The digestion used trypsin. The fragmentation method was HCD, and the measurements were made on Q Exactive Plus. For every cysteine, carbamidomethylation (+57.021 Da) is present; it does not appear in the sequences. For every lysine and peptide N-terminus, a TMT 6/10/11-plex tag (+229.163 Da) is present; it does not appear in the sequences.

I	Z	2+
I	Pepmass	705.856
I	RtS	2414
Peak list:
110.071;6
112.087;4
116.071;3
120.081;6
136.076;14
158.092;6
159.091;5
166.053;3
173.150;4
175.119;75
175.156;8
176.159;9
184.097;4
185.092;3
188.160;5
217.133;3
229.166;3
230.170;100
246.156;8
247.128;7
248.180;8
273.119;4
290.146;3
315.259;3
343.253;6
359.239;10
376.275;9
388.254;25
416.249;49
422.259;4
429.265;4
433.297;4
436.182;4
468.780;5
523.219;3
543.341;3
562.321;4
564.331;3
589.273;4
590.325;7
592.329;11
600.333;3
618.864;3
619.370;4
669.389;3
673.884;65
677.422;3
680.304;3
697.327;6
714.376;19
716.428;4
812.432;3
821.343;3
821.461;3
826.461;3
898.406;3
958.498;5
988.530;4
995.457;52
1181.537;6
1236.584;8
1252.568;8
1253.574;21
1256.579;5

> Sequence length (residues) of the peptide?
It has 9 residues.

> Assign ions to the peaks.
{"230.170": "intact tag", "175.119": "y1", "995.457": "y8", "416.249": "b1", "388.254": "a1", "714.376": "b4", "136.076": "imm. Y", "1236.584": "b8", "697.327": "y5", "158.092": "y1-NH3", "120.081": "imm. F", "159.091": "imm. W", "958.498": "b6", "273.119": "y2-NH3", "436.182": "y3-NH3", "112.087": "imm. R-NH3", "680.304": "y5-NH3", "290.146": "y2", "600.333": "b3", "523.219": "PFYD internal", "185.092": "PS internal", "898.406": "y7"}

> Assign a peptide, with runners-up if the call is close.
WPSNPFYDR (confidence 99%)